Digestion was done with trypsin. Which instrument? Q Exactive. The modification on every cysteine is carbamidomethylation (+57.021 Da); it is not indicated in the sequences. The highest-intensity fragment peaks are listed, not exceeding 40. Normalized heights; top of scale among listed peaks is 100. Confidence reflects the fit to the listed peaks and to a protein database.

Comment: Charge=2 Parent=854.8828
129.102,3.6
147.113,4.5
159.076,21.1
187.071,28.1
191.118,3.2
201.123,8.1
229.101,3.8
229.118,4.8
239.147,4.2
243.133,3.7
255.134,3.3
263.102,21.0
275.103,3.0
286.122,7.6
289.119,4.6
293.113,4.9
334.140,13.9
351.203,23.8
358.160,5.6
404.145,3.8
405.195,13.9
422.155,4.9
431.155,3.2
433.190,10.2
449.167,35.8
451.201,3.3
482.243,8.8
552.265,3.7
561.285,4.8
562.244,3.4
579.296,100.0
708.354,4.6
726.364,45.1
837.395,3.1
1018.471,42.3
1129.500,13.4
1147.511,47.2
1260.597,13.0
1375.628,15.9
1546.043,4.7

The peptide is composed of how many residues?
Length: 14 residues.

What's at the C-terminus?
K, lysine.

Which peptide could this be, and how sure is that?
1. DAFDIEYEFPMGFK, 99%

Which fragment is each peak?
m/z 147.113: y1
m/z 351.203: y3
m/z 482.243: y4
m/z 579.296: y5
m/z 726.364: y6
m/z 1018.471: y8
m/z 1147.511: y9
m/z 1260.597: y10
m/z 1375.628: y11
m/z 187.071: b2
m/z 334.140: b3
m/z 449.167: b4
m/z 129.102: y1-18
m/z 837.395: y7-18
m/z 1129.500: y9-18
m/z 431.155: b4-18
m/z 159.076: a2
m/z 201.123: internal-DI-28
m/z 229.101: internal-PM
m/z 229.118: internal-DI
m/z 243.133: internal-IE
m/z 263.102: internal-FD
m/z 275.103: internal-EY-18
m/z 286.122: internal-PMG
m/z 293.113: internal-EY
m/z 358.160: internal-DIE
m/z 404.145: internal-EYE-18
m/z 422.155: internal-EYE
m/z 433.190: internal-FPMG

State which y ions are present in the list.
y1, y3, y4, y5, y6, y8, y9, y10 and y11.